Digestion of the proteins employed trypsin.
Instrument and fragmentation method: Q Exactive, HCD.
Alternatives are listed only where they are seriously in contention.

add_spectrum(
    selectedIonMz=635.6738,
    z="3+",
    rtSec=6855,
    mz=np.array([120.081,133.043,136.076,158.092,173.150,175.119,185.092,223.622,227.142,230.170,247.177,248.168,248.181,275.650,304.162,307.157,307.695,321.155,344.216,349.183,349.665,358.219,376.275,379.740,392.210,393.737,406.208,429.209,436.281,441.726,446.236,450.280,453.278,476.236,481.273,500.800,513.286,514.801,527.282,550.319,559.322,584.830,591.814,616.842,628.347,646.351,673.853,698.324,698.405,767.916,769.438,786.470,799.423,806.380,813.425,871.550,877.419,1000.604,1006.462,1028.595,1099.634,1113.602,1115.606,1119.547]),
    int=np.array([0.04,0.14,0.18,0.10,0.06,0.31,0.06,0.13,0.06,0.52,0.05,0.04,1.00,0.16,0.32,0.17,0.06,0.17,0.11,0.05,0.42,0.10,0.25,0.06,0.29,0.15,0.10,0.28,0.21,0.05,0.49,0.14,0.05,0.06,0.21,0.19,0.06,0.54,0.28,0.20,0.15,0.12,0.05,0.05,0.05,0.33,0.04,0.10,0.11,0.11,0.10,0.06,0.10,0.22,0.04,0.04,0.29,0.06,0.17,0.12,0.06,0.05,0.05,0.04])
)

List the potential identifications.
(tmt)-RVETALEAC(cam)SLPSSR
Estimated probability: 99%

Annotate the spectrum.
175.119 y1; 349.183 y3; 446.236 y4; 223.622 y4^2; 559.322 y5; 646.351 y6; 806.380 y7; 877.419 y8; 1006.462 y9; 1119.547 y10; 307.695 b3^2; 358.219 b4^2; 786.470 b5; 393.737 b5^2; 450.280 b6^2; 1028.595 b7; 514.801 b7^2; 1099.634 b8; 550.319 b8^2; 673.853 b10^2; 158.092 y1-NH3; 429.209 y4-NH3; 628.347 y6-H2O; 698.405 b4-NH3; 769.438 b5-NH3; 813.425 b13-H2O^2; 1000.604 a7; 185.092 int. PS; 133.043 C(cam) immonium; 230.170 cleaved tag